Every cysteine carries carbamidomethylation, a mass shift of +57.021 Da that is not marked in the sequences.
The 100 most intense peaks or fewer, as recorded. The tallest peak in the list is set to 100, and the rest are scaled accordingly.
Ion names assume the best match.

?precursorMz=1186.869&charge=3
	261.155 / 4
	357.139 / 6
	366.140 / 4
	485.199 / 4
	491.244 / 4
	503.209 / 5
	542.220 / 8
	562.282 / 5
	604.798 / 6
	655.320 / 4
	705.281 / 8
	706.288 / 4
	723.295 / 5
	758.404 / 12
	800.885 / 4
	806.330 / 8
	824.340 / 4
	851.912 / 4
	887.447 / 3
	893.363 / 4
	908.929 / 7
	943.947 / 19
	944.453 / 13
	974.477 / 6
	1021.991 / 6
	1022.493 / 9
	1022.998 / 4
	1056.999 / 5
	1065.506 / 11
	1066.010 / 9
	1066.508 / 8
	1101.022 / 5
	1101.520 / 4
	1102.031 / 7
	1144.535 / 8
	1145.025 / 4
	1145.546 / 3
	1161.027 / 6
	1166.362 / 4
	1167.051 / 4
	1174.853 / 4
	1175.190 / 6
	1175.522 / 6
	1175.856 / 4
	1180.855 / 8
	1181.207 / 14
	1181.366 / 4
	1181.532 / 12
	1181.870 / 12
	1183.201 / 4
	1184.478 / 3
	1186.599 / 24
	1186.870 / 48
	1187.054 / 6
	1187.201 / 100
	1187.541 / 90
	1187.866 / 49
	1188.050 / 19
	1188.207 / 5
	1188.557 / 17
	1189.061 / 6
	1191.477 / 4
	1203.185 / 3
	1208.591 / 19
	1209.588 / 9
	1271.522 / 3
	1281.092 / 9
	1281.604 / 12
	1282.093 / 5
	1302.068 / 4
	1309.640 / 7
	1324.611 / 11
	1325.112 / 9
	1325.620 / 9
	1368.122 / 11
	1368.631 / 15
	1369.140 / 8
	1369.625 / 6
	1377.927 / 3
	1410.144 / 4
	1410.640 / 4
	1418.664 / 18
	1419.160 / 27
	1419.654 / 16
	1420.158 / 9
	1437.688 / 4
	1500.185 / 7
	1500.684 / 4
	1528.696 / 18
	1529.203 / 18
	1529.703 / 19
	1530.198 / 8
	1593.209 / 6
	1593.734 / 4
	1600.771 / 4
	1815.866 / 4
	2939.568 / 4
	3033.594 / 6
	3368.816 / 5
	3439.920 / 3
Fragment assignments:
261.155  y2
357.139  b4-H2O
485.199  b5-H2O
491.244  y4
503.209  b5
542.220  b6-H2O
562.282  y5
604.798  y11(2+)
655.320  y12(2+)
705.281  b7-H2O
706.288  b7-H2O+i
723.295  b7
758.404  y7
800.885  y14(2+)
806.330  b8-H2O
824.340  b8
887.447  y8
893.363  b9-H2O
943.947  y17(2+)
944.453  y17(2+)+i
974.477  y9
1021.991  y19(2+)
1022.493  y19(2+)+i
1022.998  y19(2+)+2i
1056.999  y20-NH3(2+)
1065.506  y20(2+)
1066.010  y20(2+)+i
1066.508  y20(2+)+2i
1101.022  y21(2+)
1101.520  y21(2+)+i
1102.031  y21(2+)+2i
1144.535  y22(2+)
1180.855  prec-H2O(3+)
1181.207  prec-NH3(3+)
1181.532  prec-NH3(3+)+i
1181.870  prec-NH3(3+)+2i
1184.478  b11
1186.870  prec(3+)
1187.201  prec(3+)+i
1187.541  prec(3+)+2i
1187.866  prec(3+)+3i
1208.591  y11
1209.588  y11+i
1271.522  b12
1281.092  y24(2+)
1281.604  y24(2+)+i
1309.640  y12
1324.611  y25(2+)
1325.112  y25(2+)+i
1325.620  y25(2+)+2i
1368.122  y26(2+)
1368.631  y26(2+)+i
1369.140  y26(2+)+2i
1410.144  y27-NH3(2+)
1410.640  y27-NH3(2+)+i
1418.664  y27(2+)
1419.160  y27(2+)+i
1419.654  y27(2+)+2i
1420.158  y27(2+)+3i
1437.688  y13
1500.185  y28(2+)
1500.684  y28(2+)+i
1528.696  y29(2+)
1529.203  y29(2+)+i
1529.703  y29(2+)+2i
1530.198  y29(2+)+3i
1600.771  y14
1815.866  y16
Top hit: ESGTQGYTSSWSSASGVANTYQTPHSEPVATENK
Confidence: near certain
Mods: none
Formula: C150H224N42O59
Theoretical neutral mass: 3557.5819 Da
Cleavages seen: 23 of 33
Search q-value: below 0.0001
Precursor neutral mass: 3557.585 Da
Order not fixed by the main ion series: E1-Q5, G16-V17, N19-T20, P24-H25, P28-V29, T31-E32, N33-K34

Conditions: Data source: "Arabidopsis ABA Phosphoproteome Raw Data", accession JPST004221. The origin of the sample is Arabidopsis thaliana. Recorded for this sample: strain: Col-0; genotype: wild type; material: shoot; treatment: abscisic acid (ABA); dose: 50 µM; time: 90 min; extract: phosphopeptide enrichment (HAMMOC). The peptides result from digestion with trypsin. Instrument = Q Exactive; fragmentation = HCD.